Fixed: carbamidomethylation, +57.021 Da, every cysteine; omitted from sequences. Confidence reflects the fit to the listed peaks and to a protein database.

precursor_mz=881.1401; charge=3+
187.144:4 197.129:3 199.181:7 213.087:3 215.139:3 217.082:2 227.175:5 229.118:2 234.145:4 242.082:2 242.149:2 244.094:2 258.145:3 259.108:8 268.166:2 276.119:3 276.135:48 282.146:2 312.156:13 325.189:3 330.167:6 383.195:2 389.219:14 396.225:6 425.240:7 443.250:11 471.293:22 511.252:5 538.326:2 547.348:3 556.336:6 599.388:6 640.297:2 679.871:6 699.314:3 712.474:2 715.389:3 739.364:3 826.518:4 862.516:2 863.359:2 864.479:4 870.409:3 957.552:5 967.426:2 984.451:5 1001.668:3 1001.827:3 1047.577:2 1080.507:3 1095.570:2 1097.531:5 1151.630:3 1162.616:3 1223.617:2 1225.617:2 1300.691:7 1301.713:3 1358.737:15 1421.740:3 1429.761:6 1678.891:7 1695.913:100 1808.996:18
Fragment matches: y2 (234.145) | y5 (547.348) | y7 (862.516) | y9 (1047.577) | y10 (1162.616) | y12 (1358.737) | y12(2+) (679.871) | y13 (1429.761) | y13(2+) (715.389) | b2 (227.175) | b4 (443.250) | b5 (556.336) | b4-H2O (425.240) | b5-H2O (538.326) | b10-H2O (1095.570) | a2 (199.181)
Likeliest peptide: LLESLLDSQNVAPVDNAW[Oxidation]ISLISK (prob. 40%); or another sequence or form (prob. 60%)

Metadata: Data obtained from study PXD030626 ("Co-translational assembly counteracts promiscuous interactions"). Sample: Saccharomyces cerevisiae. The digesting enzyme was trypsin. Measurements were performed with Orbitrap Fusion Lumos as the instrument. Processing: isotope clusters collapsed and converted to charge 1; other peaks left as measured.